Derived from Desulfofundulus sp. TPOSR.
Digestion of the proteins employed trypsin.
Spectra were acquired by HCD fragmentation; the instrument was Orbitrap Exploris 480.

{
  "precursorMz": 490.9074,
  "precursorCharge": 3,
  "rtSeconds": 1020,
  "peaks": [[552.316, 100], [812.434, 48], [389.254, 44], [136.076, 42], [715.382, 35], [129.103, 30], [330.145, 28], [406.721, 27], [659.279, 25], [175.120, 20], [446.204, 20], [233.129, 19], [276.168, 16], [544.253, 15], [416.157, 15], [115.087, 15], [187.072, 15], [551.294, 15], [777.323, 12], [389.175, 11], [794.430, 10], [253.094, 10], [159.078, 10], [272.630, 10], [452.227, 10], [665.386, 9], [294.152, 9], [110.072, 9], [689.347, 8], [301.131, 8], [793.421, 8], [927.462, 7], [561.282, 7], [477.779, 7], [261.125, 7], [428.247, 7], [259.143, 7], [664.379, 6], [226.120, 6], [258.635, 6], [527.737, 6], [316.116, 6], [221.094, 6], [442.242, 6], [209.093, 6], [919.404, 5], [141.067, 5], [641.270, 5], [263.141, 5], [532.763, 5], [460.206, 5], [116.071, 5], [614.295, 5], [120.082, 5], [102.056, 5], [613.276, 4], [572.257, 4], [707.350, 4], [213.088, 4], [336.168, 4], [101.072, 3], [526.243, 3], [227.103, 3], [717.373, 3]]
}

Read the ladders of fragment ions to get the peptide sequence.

With m/z 490.9074 and charge 3+, the precursor has a neutral mass of 1469.700 Da.

Reading from the C-terminal end, the y series starts at water plus a proton (19.018):
y1 175.120: +156.102 = R
y2 276.168: +101.048 = T
y3 389.254: +113.086 = L/I
y4 552.316: +163.062 = Y
y5 715.382: +163.066 = Y
y6 812.434: +97.052 = P
y7 927.462: +115.028 = D
From the final y ion to the whole peptide (MH+): 543.25 = a gap, left open

With a proton (1.007) as the starting point, the b ladder from the N-terminus reads:
b 544.253: +543.246 = a gap, left open
b 659.279: +115.026 = D
b 919.404: +260.125 = maybe L/I + M(+15.99), or P + Y; order not shown

Sequence with mass gaps: {543.246}DPYYLTR. Each L may be isoleucine.

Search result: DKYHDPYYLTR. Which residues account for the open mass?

The gap of 543.246 is DKYH, calculated 543.244.
The whole peptide comes to 1469.694 Da, against 1469.700 measured.

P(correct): 0.99
Peak annotations:
| m/z | ion |
|---|---|
| 110.072 | imm(H) |
| 136.076 | imm(Y) |
| 175.120 | y1 |
| 213.088 | internal-DP |
| 226.120 | b2-H2O |
| 227.103 | b2-NH3 |
| 233.129 | internal-PY-CO |
| 253.094 | internal-HD |
| 259.143 | y2-NH3 |
| 261.125 | internal-PY |
| 272.630 | b4^2 |
| 276.168 | y2 |
| 301.131 | internal-YH |
| 330.145 | b5^2 |
| 389.254 | y3 |
| 406.721 | y6^2 |
| 416.157 | internal-YHD |
| 460.206 | b7^2 |
| 526.243 | b4-H2O |
| 532.763 | y8^2 |
| 544.253 | b4 |
| 552.316 | y4 |
| 614.295 | y9^2 |
| 641.270 | b5-H2O |
| 659.279 | b5 |
| 715.382 | y5 |
| 794.430 | y6-H2O |
| 812.434 | y6 |
| 919.404 | b7 |
| 927.462 | y7 |